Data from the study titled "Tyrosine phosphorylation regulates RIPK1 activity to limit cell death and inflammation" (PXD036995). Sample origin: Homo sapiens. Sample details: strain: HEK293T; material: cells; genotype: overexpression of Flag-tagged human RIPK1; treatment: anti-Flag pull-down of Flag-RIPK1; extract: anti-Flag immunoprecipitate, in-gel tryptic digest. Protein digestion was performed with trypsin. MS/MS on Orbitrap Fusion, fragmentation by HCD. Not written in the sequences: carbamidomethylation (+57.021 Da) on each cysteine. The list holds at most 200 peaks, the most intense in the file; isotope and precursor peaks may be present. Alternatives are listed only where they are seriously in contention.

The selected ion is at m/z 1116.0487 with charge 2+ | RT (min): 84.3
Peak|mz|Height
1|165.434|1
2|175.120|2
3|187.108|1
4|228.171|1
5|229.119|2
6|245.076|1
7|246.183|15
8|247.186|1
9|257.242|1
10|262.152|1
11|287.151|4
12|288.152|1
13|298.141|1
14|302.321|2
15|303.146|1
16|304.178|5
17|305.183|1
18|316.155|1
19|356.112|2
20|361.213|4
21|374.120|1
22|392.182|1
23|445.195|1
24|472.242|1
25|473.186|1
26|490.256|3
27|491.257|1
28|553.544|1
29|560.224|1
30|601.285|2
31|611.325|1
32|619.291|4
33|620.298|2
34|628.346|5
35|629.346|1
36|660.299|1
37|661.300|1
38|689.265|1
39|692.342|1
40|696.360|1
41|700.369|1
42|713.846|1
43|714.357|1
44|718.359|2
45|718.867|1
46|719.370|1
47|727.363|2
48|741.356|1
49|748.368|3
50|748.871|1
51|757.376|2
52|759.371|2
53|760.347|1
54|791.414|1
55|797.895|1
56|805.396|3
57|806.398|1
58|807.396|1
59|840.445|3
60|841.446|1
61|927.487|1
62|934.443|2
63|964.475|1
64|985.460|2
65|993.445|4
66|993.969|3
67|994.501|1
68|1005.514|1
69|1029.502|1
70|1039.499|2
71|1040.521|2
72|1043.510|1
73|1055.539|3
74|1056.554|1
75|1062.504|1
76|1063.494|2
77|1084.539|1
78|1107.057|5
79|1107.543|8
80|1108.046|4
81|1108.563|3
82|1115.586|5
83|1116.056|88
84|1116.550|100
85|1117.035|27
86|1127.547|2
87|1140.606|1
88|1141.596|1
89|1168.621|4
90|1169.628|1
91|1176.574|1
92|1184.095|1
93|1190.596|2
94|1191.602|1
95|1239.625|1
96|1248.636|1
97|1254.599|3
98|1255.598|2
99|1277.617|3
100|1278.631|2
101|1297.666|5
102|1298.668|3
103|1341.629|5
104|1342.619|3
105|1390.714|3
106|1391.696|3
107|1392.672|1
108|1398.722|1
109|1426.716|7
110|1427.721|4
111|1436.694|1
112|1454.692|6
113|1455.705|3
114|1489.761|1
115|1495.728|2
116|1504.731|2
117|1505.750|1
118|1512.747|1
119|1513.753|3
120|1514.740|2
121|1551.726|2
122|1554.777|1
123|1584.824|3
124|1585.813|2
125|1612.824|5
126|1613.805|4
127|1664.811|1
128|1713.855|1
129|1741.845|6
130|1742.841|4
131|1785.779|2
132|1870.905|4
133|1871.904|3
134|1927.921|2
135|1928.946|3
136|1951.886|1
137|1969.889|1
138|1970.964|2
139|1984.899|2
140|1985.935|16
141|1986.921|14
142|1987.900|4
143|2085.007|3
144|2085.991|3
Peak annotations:
246.183	y2
361.213	y3
490.256	y4
619.291	y5
718.359	y6
805.396	y7
934.443	y8
1063.494	y9
1176.574	y10
1504.731	y13
1927.921	y16
964.475	y16++
304.178	b2
727.363	b5
840.445	b6
927.487	b7
1055.539	b8
1168.621	b9
1297.666	b10
1426.716	b11
713.846	b11++
1513.753	b12
757.376	b12++
1612.824	b13
1741.845	b14
1870.905	b15
1985.935	b16
993.445	b16++
2085.007	b17
228.171	y2-H2O
472.242	y4-H2O
601.285	y5-H2O
700.369	y6-H2O
287.151	b2-NH3
1495.728	b12-H2O
748.368	b12-H2O++
797.895	b13-H2O++
1398.722	a11
1584.824	a13
1713.855	a14
1107.057	prec-H2O++
1107.543	prec-NH3++
1116.056	prec++
187.108	int(SV)
229.119	int(VE)
245.076	int(ED)
298.141	int(ESV-H2O)
316.155	int(ESV)
356.112	int(EED-H2O)
374.120	int(EED)
445.195	int(EESV)
247.186	y2 iso1
288.152	b2-NH3 iso1
305.183	b2 iso1
491.257	y4 iso1
620.298	y5 iso1
748.871	b12-H2O++ iso1
806.398	y7 iso1
807.396	y7 iso2
841.446	b6 iso1
1108.046	prec-NH3++ iso1
1116.550	prec++ iso1
1169.628	b9 iso1
1298.668	b10 iso1
1427.721	b11 iso1
1742.841	b14 iso1
1871.904	b15 iso1
1986.921	b16 iso1
Putative IDs:
  FRP(+15.99)FYLSQLEESVEEDVK, 70%
Measured neutral mass: 2230.083 Da